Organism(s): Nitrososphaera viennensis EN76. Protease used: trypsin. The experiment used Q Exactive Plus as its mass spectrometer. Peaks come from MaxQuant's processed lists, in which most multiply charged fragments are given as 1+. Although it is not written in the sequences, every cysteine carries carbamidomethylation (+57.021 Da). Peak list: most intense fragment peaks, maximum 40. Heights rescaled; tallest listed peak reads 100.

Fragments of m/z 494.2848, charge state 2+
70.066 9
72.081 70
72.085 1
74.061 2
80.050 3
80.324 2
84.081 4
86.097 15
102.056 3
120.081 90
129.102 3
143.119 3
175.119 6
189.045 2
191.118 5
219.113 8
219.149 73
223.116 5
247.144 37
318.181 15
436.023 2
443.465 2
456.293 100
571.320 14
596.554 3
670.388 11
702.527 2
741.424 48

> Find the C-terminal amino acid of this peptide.
Residue: arginine (R).

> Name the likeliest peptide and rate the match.
VFAVDPAIR - 99%

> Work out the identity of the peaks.
y1 = 175.12; y4 = 456.29; y5 = 571.32; y6 = 670.39; y7 = 741.42; b2 = 247.14; b3 = 318.18; a2 = 219.15; int. FA-CO = 191.12; int. FA = 219.11; immonium P = 70.07; immonium V = 72.08; immonium L/I = 86.10; immonium F = 120.08